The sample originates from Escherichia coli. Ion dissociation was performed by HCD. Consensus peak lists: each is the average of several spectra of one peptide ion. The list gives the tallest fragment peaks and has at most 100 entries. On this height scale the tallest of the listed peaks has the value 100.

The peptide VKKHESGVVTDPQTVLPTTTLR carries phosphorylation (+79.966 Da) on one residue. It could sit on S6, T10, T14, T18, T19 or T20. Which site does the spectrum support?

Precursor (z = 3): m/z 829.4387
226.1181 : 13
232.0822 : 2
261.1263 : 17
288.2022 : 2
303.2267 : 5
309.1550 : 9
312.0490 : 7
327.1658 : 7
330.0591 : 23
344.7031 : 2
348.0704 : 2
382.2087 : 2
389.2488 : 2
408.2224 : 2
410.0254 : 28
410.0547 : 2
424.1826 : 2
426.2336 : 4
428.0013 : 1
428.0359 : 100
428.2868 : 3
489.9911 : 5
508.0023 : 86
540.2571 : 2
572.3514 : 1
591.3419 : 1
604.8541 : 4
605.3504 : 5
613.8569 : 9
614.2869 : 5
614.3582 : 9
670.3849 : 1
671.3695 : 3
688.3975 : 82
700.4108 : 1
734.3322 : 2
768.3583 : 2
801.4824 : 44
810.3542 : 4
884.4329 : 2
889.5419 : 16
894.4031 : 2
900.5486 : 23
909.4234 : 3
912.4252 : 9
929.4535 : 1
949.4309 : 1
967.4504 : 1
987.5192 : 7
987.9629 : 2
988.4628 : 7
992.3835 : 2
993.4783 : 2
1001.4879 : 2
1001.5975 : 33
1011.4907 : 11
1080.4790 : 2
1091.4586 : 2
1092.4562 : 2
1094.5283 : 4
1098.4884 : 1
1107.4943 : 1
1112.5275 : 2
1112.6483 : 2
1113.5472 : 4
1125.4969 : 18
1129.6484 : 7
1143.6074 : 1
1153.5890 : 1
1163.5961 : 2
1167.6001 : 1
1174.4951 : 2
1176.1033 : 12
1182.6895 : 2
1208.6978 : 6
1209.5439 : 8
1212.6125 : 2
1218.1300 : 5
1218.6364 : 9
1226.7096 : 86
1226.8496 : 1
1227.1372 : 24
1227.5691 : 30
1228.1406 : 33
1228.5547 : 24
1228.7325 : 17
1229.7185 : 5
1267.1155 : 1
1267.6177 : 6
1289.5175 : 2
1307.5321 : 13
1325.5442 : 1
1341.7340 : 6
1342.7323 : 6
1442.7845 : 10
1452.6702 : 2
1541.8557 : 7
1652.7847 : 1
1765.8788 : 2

Site assignment: S6 (VKKHES(ph)GVVTDPQTVLPTTTLR). S6 accounts for y13 at 1442.7845 and y14 at 1541.8557, which T10 cannot do. S6 accounts for y9 at 1001.5975, y11 at 1226.7096 and y13 at 1442.7845, which T14 cannot do. A fit to y6 at 688.3975, y7 at 801.4824 and y11 at 1226.7096 is obtained with S6 and not with T18.

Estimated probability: 90%
Runners-up: VKKHESGVVT(ph)DPQTVLPTTTLR [10%]
Identified fragments, taking the likeliest candidate:
ion	m/z
y2	288.2022
y3	389.2488
y5	591.3419
y6	688.3975
y6^2	344.7031
y7	801.4824
y8	900.5486
y9	1001.5975
y10	1129.6484
y11	1226.7096
y11^2	613.8569
y12	1341.7340
y12^2	671.3695
y13	1442.7845
y14	1541.8557
y6-H2O	670.3849
y11-H2O	1208.6978
y11-H2O^2	604.8541
internal PQT-H2O	309.1550
internal PQT	327.1658
internal PQTV	426.2336
y11-H2O^2 M+1	605.3504
y11^2 M+1	614.3582
y12 M+1	1342.7323